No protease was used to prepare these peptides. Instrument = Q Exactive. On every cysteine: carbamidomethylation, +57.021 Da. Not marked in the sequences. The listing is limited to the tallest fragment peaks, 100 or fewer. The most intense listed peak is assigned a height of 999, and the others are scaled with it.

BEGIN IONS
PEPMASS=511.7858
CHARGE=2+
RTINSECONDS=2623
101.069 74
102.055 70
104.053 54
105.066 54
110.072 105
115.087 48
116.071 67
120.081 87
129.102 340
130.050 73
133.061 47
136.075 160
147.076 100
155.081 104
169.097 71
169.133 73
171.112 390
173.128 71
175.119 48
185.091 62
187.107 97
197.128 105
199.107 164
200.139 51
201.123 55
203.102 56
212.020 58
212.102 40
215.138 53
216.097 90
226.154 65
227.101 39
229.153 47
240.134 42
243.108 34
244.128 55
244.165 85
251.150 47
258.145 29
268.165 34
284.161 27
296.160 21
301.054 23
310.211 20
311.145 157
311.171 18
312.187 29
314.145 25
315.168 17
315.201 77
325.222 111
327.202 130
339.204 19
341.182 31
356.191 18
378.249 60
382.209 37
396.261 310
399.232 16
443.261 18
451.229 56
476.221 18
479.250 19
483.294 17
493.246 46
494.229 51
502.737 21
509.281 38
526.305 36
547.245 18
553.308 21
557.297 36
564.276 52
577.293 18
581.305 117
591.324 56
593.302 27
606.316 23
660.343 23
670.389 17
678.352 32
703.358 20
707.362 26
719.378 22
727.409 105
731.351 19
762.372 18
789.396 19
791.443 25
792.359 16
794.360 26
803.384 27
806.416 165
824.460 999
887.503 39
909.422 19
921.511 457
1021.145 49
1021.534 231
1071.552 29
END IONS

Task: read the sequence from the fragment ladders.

A precursor at m/z 511.7858 with charge 2+ means a neutral mass of 1021.557 Da.

y ladder (C-terminus first), start = water + proton (19.018):
y2 244.165: +225.147 = maybe K + P; order not shown
y3 315.201: +71.036 = A
y4 443.261: +128.060 = Q
y6 670.389: +227.128 = maybe A + R, or L/I + N, or Q + V; order not shown
y7 727.409: +57.020 = G
y8 824.460: +97.051 = P
y9 921.511: +97.051 = P
Delta mass, final y ion to intact peptide (MH+): 101.05 = T

b ladder (N-terminus first), start = proton (1.007):
b2 199.107: +198.100 = maybe P + T; order not shown
b3 296.160: +97.053 = P

What the steps support is TPPG[227.128 Da]QA[225.147 Da]; they leave the rest open.

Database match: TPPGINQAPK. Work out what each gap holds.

Gap 227.128 -> IN (227.127)
Gap 225.147 -> PK (225.148)
The whole peptide comes to 1021.556 Da, against 1021.557 measured.

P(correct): 99%
Matched peaks: 824.46: y8 | 921.51: y9 | 171.11: a2 | 129.10: y1-H2O | 199.11: b2 | 581.31: PGINQA internal | 727.41: y7 | 244.17: y2 | 315.20: y3 | 101.07: immonium Q | 226.15: y2-H2O | 382.21: PGIN internal | 268.17: a3 | 314.15: NQA internal | 296.16: b3 | 443.26: y4 | 762.37: b8-NH3 | 356.19: INQ internal | 670.39: y6